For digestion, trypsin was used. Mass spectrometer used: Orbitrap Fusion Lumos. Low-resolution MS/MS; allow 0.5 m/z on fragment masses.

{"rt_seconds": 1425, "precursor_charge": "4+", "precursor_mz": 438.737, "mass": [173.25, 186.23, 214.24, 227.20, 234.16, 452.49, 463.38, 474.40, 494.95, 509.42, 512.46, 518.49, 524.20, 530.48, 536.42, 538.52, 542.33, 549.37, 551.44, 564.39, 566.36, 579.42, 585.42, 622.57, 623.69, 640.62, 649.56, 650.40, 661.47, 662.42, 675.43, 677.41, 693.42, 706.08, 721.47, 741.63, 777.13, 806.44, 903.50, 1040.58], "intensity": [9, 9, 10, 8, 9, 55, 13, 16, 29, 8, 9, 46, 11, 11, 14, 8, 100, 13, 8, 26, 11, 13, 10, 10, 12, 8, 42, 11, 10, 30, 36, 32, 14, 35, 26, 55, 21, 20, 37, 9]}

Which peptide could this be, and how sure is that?
GAAAALKEHPEITTQSK
Probability: 99%

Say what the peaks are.
542.33 → y15+++
452.49 → y8++
741.63 → y13++
518.49 → y14+++
649.56 → y11++
903.50 → y8
706.08 → y12++
677.41 → y6
494.95 → y13+++
564.39 → y5
777.13 → y14++
806.44 → y7
463.38 → y4
566.36 → b7-NH3
585.42 → y10++
1040.58 → y9
234.16 → y2
538.52 → b11++

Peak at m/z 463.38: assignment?
Ion: y4. m/z: 463.38. Corresponds to the last 4 residues (TQSK), charge 1+.